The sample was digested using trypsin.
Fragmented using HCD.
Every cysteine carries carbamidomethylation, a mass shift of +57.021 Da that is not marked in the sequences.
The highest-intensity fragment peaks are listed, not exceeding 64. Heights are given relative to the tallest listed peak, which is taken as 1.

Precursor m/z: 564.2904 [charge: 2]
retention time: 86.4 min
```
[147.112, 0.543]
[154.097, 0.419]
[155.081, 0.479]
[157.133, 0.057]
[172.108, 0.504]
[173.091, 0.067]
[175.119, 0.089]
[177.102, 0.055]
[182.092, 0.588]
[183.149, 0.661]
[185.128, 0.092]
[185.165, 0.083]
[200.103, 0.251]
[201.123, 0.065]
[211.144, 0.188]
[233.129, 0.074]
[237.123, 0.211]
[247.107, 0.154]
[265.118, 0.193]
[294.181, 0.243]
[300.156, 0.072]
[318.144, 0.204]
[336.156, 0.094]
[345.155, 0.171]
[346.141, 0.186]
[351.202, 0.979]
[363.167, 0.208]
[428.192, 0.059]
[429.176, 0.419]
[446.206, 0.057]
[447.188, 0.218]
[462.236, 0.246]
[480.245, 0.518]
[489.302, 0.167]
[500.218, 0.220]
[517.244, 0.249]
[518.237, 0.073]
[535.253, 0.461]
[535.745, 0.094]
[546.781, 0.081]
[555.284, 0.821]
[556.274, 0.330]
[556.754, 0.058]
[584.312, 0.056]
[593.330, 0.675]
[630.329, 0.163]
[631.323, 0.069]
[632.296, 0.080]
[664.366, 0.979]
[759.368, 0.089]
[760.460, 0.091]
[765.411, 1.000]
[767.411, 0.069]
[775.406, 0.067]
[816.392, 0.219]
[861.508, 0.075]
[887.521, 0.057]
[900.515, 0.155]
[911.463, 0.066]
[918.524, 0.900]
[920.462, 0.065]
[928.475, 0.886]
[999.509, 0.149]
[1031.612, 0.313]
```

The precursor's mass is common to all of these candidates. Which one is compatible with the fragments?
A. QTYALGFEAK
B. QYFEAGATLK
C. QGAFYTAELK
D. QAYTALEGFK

Best fit: D

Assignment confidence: 99%
What each peak is:
  147.112 y_1
  155.081 TA-H2O internal
  157.133 AL-CO internal
  172.108 a_2
  173.091 TA internal
  182.092 b_2-H2O
  185.128 AL internal
  200.103 b_2
  237.123 YT-CO internal
  247.107 YT-H2O internal
  265.118 YT internal
  294.181 y_2
  300.156 LEG internal
  318.144 AYT-H2O internal
  336.156 AYT internal
  345.155 b_3-H2O
  346.141 b_3-NH3
  351.202 y_3
  363.167 b_3
  446.206 b_4-H2O
  447.188 b_4-NH3
  462.236 y_4-H2O
  480.245 y_4
  517.244 b_5-H2O
  535.253 b_5
  555.284 precursor-H2O++
  593.330 y_5
  630.329 b_6-H2O
  664.366 y_6
  759.368 b_7-H2O
  765.411 y_7
  816.392 b_8-H2O
  928.475 y_8
  999.509 y_9